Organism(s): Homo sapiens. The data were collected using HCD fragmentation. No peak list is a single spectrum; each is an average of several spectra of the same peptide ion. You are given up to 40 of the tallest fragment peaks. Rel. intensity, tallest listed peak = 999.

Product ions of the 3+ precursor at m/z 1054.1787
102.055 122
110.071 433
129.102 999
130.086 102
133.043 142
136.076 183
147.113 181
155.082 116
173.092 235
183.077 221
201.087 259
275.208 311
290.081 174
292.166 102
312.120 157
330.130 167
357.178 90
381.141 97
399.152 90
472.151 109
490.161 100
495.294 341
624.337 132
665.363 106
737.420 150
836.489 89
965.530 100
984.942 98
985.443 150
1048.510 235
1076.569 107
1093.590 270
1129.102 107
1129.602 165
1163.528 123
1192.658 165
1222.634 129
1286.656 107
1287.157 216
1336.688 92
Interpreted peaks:
y1 147.113
y2 275.208
y4 495.294
y5 624.337
y6 737.420
y7 836.489
y8 965.530
y9 1093.590
y10 1192.658
y11++ 665.363
y20++ 1129.102
y23++ 1286.656
b2 201.087
b3 330.130
b4 490.161
b18++ 984.942
y1-H2O 129.102
y1-NH3 130.086
y9-NH3 1076.569
b2-H2O 183.077
b3-H2O 312.120
b4-H2O 472.151
a1 102.055
a2 173.092
parent-NH3+++ 1048.510
internal EC[Carbamidomethyl] 290.081
internal YK 292.166
internal ELN 357.178
imm H 110.071
imm C(cam) 133.043
imm Y 136.076
b18++ M+1 985.443
y20++ M+1 1129.602
y23++ M+1 1287.157
Suggested sequence: EAEC[Carbamidomethyl]VEADSGRLASELNHVQEVLEGYKK
P(correct): 0.99
Mods: carbamidomethylation on C4 | Chemical formula: C133H214N38O49S | Bonds covered: 15 of 27 | Order taken from the database: E1-A2, E6-D8, S9-N17, G25-Y26